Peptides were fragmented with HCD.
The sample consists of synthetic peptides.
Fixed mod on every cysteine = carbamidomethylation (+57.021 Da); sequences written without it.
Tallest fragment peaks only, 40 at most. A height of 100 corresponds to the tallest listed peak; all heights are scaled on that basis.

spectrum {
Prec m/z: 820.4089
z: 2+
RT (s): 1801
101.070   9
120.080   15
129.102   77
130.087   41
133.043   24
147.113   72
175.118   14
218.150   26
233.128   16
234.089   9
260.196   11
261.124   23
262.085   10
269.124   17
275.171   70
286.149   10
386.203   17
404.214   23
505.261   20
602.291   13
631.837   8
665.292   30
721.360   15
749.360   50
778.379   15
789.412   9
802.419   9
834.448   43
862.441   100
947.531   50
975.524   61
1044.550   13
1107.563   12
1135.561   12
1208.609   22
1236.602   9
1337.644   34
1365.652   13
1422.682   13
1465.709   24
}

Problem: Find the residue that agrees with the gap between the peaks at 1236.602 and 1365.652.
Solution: The gap comes to 129.050. The residue that fits is glutamate (E), residue mass 129.043.

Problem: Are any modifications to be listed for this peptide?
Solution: The answer is no.

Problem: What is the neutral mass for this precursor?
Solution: 1638.803 Da [(m/z − 1.00728) × 2].

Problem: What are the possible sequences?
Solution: ERTQSFLICTEGAK (near certain)

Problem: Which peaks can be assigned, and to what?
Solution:
862.441  b(7)
129.102  y(1)-H2O
147.113  y(1)
275.171  y(3)
975.524  b(8)
947.531  a(8)
749.360  b(6)
834.448  a(7)
130.087  y(1)-NH3
1337.644  y(12)-NH3
665.292  y(6)
218.150  y(2)
133.043  C(cam) immonium
404.214  y(4)
1208.609  a(10)
505.261  y(5)
386.203  y(4)-H2O
269.124  b(2)-NH3
778.379  y(7)
721.360  a(6)
120.080  F immonium
1365.652  b(11)
602.291  b(5)
1422.682  b(12)
1107.563  y(10)-H2O
1135.561  b(9)
286.149  b(2)
262.085  internal-CT
101.070  Q immonium
1236.602  b(10)
234.089  internal-CT-CO

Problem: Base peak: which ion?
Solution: You are looking at b(7) at m/z 862.441, which corresponds to the first 7 residues (ERTQSFL), charge 1+.

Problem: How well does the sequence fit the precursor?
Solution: Calculated m/z: 820.4091; error: -0.2 ppm.